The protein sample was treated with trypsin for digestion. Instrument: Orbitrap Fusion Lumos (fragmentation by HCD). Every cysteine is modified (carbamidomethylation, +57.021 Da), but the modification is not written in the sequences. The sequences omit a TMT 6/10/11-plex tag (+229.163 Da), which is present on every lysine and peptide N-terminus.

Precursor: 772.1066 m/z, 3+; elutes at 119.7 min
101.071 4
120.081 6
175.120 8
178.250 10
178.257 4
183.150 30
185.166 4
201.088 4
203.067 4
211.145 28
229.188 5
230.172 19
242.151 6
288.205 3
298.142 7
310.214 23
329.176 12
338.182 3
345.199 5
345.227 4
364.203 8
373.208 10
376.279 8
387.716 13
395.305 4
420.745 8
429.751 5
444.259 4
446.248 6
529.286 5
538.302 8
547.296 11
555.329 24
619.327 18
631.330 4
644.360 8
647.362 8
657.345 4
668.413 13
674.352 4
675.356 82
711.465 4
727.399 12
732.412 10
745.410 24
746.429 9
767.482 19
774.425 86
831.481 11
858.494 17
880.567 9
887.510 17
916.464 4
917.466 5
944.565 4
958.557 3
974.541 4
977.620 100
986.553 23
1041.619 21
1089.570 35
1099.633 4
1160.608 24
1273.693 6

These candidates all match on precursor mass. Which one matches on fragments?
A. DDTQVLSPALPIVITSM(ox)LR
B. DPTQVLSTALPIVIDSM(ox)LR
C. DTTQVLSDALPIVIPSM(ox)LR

C

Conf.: almost certain, 99%
What each peak is: Q immonium 101.071, y1 175.120, int LP-28 183.150, int SD 203.067, int LP 211.145, cleaved tag 230.172, y2 288.205, int PIV 310.214, b1 345.199, b2 446.248, b3-18 529.286, b3 547.296, y5-64 555.329, y5 619.327, a4 647.362, b4-18 657.345, y6-64 668.413, b4 675.356, y6 732.412, a5 746.429, y7-64 767.482, b5 774.425, y7 831.481, y8-64 880.567, b6 887.510, y8 944.565, b7 974.541, y9-64 977.620, y9 1041.619, b8 1089.570, b9 1160.608, b10 1273.693